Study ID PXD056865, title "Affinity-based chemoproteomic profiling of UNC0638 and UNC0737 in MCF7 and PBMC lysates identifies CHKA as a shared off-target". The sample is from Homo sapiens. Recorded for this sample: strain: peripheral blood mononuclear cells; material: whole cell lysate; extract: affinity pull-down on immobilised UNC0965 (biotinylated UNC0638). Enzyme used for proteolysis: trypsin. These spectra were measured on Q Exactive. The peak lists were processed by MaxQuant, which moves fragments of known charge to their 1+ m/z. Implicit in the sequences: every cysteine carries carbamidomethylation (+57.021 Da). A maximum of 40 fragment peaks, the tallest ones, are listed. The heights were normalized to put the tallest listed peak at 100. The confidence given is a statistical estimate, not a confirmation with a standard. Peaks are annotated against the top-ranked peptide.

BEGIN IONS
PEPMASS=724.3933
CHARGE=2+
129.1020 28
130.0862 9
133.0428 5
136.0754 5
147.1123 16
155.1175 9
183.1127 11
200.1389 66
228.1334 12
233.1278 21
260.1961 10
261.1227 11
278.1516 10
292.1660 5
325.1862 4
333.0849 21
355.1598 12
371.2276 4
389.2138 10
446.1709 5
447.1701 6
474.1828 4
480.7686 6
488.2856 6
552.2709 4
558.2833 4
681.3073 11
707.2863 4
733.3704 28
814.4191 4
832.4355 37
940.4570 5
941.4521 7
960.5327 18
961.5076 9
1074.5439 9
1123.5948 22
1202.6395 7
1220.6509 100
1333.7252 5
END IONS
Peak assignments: y1+ +K 147.11; y2+ +L 260.20; y6+ 733.37; y7+ +V 832.44; y8+ +K 960.53; y8++ 480.77; y9+ +Y 1123.59; y10+ +P 1220.65; y11+ +L 1333.73; b2+ +NL 228.13; b3+ +P 325.19; y1-H2O+ 129.10; y1-NH3+ 130.09; y3-H2O+ 371.23; y10-H2O+ 1202.64; a2+ 200.14; internal PY-CO 233.13; internal PY 261.12; internal YK 292.17; internal PYK 389.21; internal TQDE 474.18; internal PYKV 488.29; immonium Y 136.08
Shortlist: {"NLPYKVTQDELK": "99%"}
Formula: C65H106N16O21
Mass error: +0.1 ppm
Share of listed intensity explained: 76%
Backbone bonds with an ion: 8 of 11
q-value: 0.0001
Species: Homo sapiens